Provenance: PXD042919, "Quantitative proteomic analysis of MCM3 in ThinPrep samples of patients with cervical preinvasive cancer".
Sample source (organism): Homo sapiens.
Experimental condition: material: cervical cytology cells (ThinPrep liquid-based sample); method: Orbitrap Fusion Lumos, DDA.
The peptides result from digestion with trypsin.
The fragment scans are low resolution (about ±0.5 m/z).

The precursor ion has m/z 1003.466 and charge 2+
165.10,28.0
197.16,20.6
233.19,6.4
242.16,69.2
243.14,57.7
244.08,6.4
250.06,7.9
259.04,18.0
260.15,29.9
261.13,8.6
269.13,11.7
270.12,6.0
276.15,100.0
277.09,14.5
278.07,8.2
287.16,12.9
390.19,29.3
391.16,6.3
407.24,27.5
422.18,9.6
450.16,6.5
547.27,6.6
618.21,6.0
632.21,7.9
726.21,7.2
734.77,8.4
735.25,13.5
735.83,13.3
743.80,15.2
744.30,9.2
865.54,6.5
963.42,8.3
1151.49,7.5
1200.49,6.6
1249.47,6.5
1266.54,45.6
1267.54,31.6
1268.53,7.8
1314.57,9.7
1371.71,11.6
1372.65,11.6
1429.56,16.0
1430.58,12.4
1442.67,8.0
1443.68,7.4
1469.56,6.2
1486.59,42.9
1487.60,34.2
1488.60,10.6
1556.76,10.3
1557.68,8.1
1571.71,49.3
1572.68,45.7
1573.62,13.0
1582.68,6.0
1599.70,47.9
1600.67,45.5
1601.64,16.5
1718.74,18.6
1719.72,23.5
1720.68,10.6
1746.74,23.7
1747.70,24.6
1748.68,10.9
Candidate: ATNYNAGDRSTDYGIFQI
P(correct): 0.99
Mods: none | Molecular formula: C87H128N24O31 | Backbone bonds with an ion: 12 of 17 | From protein: Lysozyme C (LYZ, P61626) | Species: Homo sapiens | Measured neutral mass: 2004.917 Da | Residues the ladder does not order: A1-N3, D8-R9, S10-T11, Q17-I18
Ion assignments:
* 242.16 = y2-H2O+
* 259.04 = a3+
* 260.15 = y2+
* 269.13 = b3-H2O+
* 287.16 = b3+
* 390.19 = y3-NH3+
* 391.16 = y3-NH3+ isotope
* 407.24 = y3+
* 422.18 = a4+
* 450.16 = b4+
* 547.27 = b5-NH3+
* 618.21 = b6-NH3+
* 743.80 = b14++
* 963.42 = b9+
* 1151.49 = b11+
* 1249.47 = b12-NH3+
* 1266.54 = b12+
* 1267.54 = b12+ isotope
* 1314.57 = y11+
* 1371.71 = y12+
* 1372.65 = y12+ isotope
* 1429.56 = b13+
* 1430.58 = b13+ isotope
* 1442.67 = y13+
* 1443.68 = y13+ isotope
* 1469.56 = b14-NH3+
* 1486.59 = b14+
* 1487.60 = b14+ isotope
* 1556.76 = y14+
* 1557.68 = y14+ isotope
* 1571.71 = a15+
* 1582.68 = b15-NH3+
* 1599.70 = b15+
* 1600.67 = b15+ isotope
* 1718.74 = a16+
* 1719.72 = y15+
* 1720.68 = y15+ isotope
* 1746.74 = b16+
* 1747.70 = b16+ isotope